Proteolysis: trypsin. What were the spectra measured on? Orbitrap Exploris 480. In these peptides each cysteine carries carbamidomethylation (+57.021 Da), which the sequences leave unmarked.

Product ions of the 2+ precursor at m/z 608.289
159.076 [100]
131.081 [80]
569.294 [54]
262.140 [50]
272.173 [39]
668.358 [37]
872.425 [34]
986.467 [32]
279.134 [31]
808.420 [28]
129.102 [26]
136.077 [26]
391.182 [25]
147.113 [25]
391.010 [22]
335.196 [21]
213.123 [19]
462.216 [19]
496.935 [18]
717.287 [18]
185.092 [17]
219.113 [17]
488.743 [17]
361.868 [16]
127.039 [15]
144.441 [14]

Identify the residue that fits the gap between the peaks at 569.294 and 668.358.
The step is 99.064; valine (V) has residue mass 99.068 and matches it.

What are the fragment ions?
147.113,y1 +K
335.196,y3 +TS
569.294,y5 +SF
668.358,y6 +V
872.425,y8 +GM[+15.9949]
986.467,y9 +N
159.076,b2 +SA
129.102,y1-H2O
808.420,y8-CH4SO
717.287,b8-NH3
131.081,a2

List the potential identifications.
SAANGM[+15.9949]VSFTSK (99%)

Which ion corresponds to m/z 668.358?
The m/z 668.358 peak is y6, meaning the last 6 residues (VSFTSK), charge 1+.

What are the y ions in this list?
y1, y3, y5, y6, y8 and y9.

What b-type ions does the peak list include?
b2.

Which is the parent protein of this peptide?
DNA, SC138 (AO090138000042, Q2U1Z0, Aspergillus oryzae), residues 64 to 75.